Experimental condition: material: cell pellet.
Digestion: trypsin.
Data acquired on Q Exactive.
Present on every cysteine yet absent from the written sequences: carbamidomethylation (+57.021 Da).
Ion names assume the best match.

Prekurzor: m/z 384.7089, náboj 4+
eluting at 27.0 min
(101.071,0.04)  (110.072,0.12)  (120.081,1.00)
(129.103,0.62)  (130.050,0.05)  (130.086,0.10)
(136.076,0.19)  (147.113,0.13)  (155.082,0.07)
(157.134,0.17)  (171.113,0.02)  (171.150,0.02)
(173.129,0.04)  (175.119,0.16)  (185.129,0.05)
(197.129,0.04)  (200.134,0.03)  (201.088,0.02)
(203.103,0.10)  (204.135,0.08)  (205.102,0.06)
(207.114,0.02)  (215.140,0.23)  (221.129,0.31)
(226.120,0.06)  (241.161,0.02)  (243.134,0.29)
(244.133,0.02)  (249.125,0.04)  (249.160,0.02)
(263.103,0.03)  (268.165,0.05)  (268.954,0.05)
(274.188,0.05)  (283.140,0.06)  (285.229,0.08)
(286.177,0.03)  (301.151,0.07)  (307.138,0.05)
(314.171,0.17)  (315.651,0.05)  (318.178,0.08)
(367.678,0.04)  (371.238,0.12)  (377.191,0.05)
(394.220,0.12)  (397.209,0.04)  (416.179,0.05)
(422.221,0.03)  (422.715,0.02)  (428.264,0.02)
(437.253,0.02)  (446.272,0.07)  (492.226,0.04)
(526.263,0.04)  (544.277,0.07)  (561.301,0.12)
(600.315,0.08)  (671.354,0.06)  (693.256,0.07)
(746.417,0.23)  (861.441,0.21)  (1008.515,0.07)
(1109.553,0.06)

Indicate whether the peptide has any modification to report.
No, there is none to report.

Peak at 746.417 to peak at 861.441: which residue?
The distance between the peaks is 115.024, which fits the residue mass of aspartate (D), 115.027.

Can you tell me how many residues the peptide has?
14 residues in total.

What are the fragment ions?
147.113 -> y1 +K, 204.135 -> y2 +G, 318.178 -> y3 +N, 446.272 -> y4 +K, 561.301 -> y5 +D, 746.417 -> y7 +GK, 861.441 -> y8 +D, 1008.515 -> y9 +F, 1109.553 -> y10 +T, 243.134 -> b2 +IE, 314.171 -> b3 +A, 129.103 -> y1-H2O, 130.086 -> y1-NH3, 301.151 -> y3-NH3, 428.264 -> y4-H2O, 544.277 -> y5-NH3, 422.221 -> y8-H2O^2, 422.715 -> y8-NH3^2, 215.140 -> a2, 286.177 -> a3, 157.134 -> int(AI-CO), 185.129 -> int(AI), 201.088 -> int(EA), 221.129 -> int(TF-CO), 249.125 -> int(TF), 263.103 -> int(FD), 416.179 -> int(DGKD), 120.081 -> Imm-F

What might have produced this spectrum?
IEAITFDGKDKNGK (99%)

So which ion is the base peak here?
The identity of the m/z 120.081 peak is Imm-F: the immonium ion of phenylalanine.

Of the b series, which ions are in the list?
b2 and b3.

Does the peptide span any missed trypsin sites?
Cleavage did not occur after K9 and K11; the total is 2.

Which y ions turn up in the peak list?
y1, y2, y3, y4, y5, y7, y8, y9 and y10.